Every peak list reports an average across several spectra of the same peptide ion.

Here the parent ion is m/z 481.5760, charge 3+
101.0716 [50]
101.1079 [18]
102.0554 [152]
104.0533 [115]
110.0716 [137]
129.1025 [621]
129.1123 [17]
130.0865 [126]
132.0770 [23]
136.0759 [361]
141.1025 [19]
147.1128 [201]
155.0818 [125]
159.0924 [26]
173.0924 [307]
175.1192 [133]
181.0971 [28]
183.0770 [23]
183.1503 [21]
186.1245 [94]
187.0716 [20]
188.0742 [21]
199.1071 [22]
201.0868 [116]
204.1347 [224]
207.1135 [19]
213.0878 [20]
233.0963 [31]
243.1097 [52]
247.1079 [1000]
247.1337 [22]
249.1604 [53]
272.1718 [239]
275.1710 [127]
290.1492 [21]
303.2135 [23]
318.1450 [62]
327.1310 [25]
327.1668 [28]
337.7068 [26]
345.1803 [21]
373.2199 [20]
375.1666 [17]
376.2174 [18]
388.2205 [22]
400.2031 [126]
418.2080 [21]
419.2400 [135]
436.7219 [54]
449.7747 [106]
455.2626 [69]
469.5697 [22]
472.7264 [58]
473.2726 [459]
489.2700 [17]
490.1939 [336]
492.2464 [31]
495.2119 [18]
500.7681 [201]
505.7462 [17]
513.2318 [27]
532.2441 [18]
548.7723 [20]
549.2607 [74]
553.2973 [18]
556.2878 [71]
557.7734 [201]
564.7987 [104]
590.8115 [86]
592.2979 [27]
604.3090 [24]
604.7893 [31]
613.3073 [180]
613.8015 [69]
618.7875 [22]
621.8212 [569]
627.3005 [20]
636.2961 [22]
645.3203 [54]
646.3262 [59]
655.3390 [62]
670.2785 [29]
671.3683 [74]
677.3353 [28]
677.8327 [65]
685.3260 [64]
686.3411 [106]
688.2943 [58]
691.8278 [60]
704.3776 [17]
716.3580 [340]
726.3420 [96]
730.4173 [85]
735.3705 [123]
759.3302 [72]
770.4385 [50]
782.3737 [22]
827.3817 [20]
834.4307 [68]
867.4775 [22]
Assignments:
- Imm-Q, 101.0716
- Imm-K, 101.1079
- Imm-E, 102.0554
- y1-H2O, 129.1025
- Imm-R, 129.1123
- y1-NH3, 130.0865
- Imm-Y, 136.0759
- y1, 147.1128
- a2, 173.0924
- b2-H2O, 183.0770
- b2, 201.0868
- y2, 303.2135
- y6 2+, 337.7068
- y7 2+, 419.2400
- y8 2+, 500.7681
- y9-NH3 2+, 556.2878
- y9 2+, 564.7987
- y10-NH3 2+, 613.3073
- y10-NH3 2+ 13C, 613.8015
- y10 2+, 621.8212
- y11-H2O 2+, 677.3353
- y11-NH3 2+, 677.8327
- y11 2+, 686.3411
Best hit: AENQYYGTGRRK (99%)
Modifications: none | Molecular formula: C61H95N21O20 | Theoretical neutral mass: 1441.7062 Da | Share of listed intensity explained: 37% | Source protein: Small ribosomal subunit protein uS9 (rpsI, P0A7X3) | Position in protein: 2-13 | Stretches of unproven order: G7-R10

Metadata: Organism: Escherichia coli. The fragments were produced by HCD.